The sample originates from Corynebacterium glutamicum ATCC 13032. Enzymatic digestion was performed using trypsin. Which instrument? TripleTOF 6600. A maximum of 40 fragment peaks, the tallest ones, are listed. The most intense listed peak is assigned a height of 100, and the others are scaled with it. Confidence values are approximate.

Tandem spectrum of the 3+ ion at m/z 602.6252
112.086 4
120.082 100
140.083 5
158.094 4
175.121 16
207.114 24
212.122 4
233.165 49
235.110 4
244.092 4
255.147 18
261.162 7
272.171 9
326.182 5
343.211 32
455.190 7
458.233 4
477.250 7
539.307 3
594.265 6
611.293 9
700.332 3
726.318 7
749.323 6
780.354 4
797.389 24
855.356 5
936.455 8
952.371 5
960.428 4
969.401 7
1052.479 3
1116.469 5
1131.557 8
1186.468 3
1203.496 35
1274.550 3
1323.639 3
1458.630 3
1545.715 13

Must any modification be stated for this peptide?
No, none.

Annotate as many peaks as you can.
mz,ion
120.08,imm F
233.17,a2
343.21,y3
797.39,y7
207.11,internal SF-28
255.15,y2-17
175.12,y1
1545.72,y13
272.17,y2
936.46,y8-17
261.16,b2
455.19,internal PNQD
477.25,y8(2+)
326.18,y3-17
780.35,y7-17
112.09,imm R-17
244.09,internal NE
235.11,internal SF
458.23,y4
158.09,y1-17
700.33,y6

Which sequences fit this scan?
FISFNEDRPNQDAPR - very strong